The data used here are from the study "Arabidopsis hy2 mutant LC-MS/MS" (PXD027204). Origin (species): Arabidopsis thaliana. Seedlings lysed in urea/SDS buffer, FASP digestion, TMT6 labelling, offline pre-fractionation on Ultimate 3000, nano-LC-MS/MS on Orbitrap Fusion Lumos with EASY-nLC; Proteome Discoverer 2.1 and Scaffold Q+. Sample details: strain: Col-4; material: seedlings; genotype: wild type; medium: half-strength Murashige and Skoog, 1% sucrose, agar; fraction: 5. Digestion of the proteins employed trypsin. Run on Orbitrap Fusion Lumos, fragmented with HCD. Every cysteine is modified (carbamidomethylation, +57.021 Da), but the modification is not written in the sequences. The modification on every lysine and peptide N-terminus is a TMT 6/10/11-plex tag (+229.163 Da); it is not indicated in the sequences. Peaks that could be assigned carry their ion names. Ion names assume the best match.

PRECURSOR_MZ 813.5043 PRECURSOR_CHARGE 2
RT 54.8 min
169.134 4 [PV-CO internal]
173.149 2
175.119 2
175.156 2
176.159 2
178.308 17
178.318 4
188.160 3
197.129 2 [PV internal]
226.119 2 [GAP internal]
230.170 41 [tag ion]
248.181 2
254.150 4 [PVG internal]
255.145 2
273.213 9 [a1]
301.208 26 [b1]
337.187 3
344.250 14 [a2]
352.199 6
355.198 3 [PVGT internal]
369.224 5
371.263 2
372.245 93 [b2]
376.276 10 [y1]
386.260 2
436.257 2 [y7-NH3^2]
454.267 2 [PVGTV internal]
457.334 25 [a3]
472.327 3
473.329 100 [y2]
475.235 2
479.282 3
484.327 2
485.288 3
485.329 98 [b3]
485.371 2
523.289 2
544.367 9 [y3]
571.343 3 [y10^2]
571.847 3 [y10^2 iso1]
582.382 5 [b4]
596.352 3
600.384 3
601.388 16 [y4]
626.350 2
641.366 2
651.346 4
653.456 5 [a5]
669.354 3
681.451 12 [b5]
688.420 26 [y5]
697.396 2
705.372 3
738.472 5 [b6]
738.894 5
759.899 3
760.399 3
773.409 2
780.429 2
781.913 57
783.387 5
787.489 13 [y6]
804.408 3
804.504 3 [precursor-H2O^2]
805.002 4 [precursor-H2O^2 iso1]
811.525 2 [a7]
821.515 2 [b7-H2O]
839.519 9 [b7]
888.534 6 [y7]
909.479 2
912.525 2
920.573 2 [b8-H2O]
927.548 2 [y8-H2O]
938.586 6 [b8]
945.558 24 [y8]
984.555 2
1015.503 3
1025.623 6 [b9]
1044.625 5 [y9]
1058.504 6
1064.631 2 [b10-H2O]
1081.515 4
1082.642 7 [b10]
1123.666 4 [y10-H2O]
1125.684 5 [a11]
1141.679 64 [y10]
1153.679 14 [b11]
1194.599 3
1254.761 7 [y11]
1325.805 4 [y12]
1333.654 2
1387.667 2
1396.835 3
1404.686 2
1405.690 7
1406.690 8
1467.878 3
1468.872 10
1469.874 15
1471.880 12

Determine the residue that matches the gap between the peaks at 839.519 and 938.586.
The separation is 99.067, consistent with valine (V) at residue mass 99.068.

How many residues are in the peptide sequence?
Its length is 13 residues.

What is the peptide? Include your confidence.
1. AALPVGTVSGAPK - firm
Further peaks fit a co-eluting peptide: GGYFEM[+15.9949]TNLPPR [z=2] - y1 175.119, y3 369.224, y5 596.352, y6 697.396, b5 783.387